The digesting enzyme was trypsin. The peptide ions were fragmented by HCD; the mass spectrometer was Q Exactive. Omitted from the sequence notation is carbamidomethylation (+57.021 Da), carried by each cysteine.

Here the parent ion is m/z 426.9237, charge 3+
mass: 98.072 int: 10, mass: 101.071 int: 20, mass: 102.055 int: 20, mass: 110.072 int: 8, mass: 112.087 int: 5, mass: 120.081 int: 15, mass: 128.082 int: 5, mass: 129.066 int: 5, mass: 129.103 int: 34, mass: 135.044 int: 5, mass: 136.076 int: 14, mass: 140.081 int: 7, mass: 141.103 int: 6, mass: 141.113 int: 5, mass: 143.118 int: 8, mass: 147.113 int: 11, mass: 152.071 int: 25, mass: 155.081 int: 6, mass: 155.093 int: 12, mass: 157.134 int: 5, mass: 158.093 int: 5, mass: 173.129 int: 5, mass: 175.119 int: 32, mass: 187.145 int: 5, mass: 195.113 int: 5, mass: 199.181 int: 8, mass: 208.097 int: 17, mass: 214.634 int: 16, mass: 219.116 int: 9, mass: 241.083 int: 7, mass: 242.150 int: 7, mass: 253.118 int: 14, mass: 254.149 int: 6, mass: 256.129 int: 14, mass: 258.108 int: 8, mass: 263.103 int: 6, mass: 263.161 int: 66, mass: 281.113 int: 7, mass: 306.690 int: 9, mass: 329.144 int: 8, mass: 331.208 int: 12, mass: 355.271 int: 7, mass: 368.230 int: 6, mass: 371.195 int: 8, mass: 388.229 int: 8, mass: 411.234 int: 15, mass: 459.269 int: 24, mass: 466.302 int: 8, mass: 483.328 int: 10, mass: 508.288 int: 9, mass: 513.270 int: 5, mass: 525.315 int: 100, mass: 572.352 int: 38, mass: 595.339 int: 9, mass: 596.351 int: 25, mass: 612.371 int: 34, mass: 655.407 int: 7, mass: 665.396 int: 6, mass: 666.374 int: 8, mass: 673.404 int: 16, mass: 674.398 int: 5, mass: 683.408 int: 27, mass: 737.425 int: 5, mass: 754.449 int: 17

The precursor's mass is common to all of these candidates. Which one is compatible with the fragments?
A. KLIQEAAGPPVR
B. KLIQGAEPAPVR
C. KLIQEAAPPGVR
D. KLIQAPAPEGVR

The answer is C. b and y ions matched in the spectrum: 10 for A, 3 for B, 12 for C and 4 for D.

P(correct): 99%
Annotated peaks:
175.119 → y1
331.208 → y3
214.634 → y4(2+)
525.315 → y5
263.161 → y5(2+)
596.351 → y6
355.271 → b3
483.328 → b4
612.371 → b5
306.690 → b5(2+)
683.408 → b6
754.449 → b7
158.093 → y1-NH3
411.234 → y4-NH3
508.288 → y5-NH3
466.302 → b4-NH3
595.339 → b5-NH3
665.396 → b6-H2O
737.425 → b7-NH3
155.081 → int. PG
195.113 → int. PP
242.150 → int. IQ
254.149 → int. PGV
258.108 → int. QE
329.144 → int. QEA
371.195 → int. IQE
101.071 → imm. Q
102.055 → imm. E
112.087 → imm. R-NH3